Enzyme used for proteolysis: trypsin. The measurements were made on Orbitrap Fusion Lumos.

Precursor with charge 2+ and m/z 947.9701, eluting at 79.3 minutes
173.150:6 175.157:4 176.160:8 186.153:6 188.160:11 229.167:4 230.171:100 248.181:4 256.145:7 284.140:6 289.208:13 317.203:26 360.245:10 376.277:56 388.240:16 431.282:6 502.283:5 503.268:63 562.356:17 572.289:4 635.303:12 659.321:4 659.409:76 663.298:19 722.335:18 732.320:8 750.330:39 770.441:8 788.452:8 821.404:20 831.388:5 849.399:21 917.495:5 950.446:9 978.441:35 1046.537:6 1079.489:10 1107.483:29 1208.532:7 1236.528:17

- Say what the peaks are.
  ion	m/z
y1 +K[TMT6plex]	376.28
y2 +W	562.36
y3 +P	659.41
y4 +E	788.45
y5 +E	917.50
y6 +E	1046.54
b1 +[TMT6plex]-S	317.20
b2 +A	388.24
b3 +D	503.27
b4 +C[Carbamidomethyl]	663.30
b5 +S	750.33
b6 +V	849.40
b7 +E	978.44
b8 +E	1107.48
b9 +E	1236.53
y4-H2O	770.44
b5-H2O	732.32
b6-H2O	831.39
a1	289.21
a2	360.25
a4	635.30
a5	722.34
a6	821.40
a7	950.45
a8	1079.49
a9	1208.53
int PW-CO	256.15
int PW	284.14
whole tag	230.17

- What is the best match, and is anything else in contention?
  1. [TMT6plex]-SADC[Carbamidomethyl]SVEEEPWK[TMT6plex] (99%)

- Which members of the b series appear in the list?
  b1, b2, b3, b4, b5, b6, b7, b8 and b9.

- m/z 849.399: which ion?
  The signal at m/z 849.399 is annotated b6: the first 6 residues (SADCSV), charge 1+.

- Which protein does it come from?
  Excitatory amino acid transporter 2 (Slc1a2, P43006), residues 558 to 569.